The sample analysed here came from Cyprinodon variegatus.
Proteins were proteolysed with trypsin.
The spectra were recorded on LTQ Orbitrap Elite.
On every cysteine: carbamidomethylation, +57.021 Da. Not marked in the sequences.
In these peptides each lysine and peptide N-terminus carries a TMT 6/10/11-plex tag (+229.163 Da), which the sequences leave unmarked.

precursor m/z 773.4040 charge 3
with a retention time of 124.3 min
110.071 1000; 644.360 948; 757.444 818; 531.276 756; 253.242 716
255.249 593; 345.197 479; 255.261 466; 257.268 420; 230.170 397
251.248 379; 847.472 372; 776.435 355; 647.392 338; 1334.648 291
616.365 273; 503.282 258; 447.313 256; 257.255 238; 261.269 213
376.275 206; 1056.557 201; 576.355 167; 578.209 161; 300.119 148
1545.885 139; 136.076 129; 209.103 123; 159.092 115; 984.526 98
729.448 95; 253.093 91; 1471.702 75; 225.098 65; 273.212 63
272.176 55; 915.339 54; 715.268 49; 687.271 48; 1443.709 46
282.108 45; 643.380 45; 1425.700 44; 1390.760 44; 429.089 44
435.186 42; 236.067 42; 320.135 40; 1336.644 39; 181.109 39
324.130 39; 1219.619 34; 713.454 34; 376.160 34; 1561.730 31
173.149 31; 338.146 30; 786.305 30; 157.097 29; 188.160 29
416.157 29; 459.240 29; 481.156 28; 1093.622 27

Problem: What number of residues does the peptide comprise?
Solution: Residue count: 16.

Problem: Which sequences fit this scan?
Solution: DWILPSDYDHAEAEAK (0.90)

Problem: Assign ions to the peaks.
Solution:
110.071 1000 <H immonium>; 644.360 948 <b3>; 757.444 818 <b4>; 531.276 756 <b2>; 253.242 716 <unassigned>
255.249 593 <unassigned>; 345.197 479 <b1>; 255.261 466 <unassigned>; 257.268 420 <unassigned>; 230.170 397 <whole tag>
251.248 379 <unassigned>; 847.472 372 <y6>; 776.435 355 <y5>; 647.392 338 <y4>; 1334.648 291 <b9>
616.365 273 <a3>; 503.282 258 <a2>; 447.313 256 <y2>; 257.255 238 <unassigned>; 261.269 213 <unassigned>
376.275 206 <y1>; 1056.557 201 <b7>; 576.355 167 <y3>; 578.209 161 <int. PSDYD>; 300.119 148 <int. PSD>
1545.885 139 <unassigned>; 136.076 129 <Y immonium>; 209.103 123 <int. HA>; 159.092 115 <W immonium>; 984.526 98 <y7>
729.448 95 <a4>; 253.093 91 <int. DH>; 1471.702 75 <b10>; 225.098 65 <int. DH-CO>; 273.212 63 <unassigned>
272.176 55 <unassigned>; 915.339 54 <unassigned>; 715.268 49 <int. PSDYDH>; 687.271 48 <unassigned>; 1443.709 46 <a10>
282.108 45 <int. PSD-H2O>; 643.380 45 <unassigned>; 1425.700 44 <unassigned>; 1390.760 44 <unassigned>; 429.089 44 <unassigned>
435.186 42 <unassigned>; 236.067 42 <unassigned>; 320.135 40 <int. HAE-H2O>; 1336.644 39 <unassigned>; 181.109 39 <int. HA-CO>
324.130 39 <int. DHA>; 1219.619 34 <b8>; 713.454 34 <unassigned>; 376.160 34 <unassigned>; 1561.730 31 <y12>
173.149 31 <unassigned>; 338.146 30 <int. HAE>; 786.305 30 <unassigned>; 157.097 29 <unassigned>; 188.160 29 <unassigned>
416.157 29 <int. YDH>; 459.240 29 <unassigned>; 481.156 28 <int. SDYD>; 1093.622 27 <unassigned>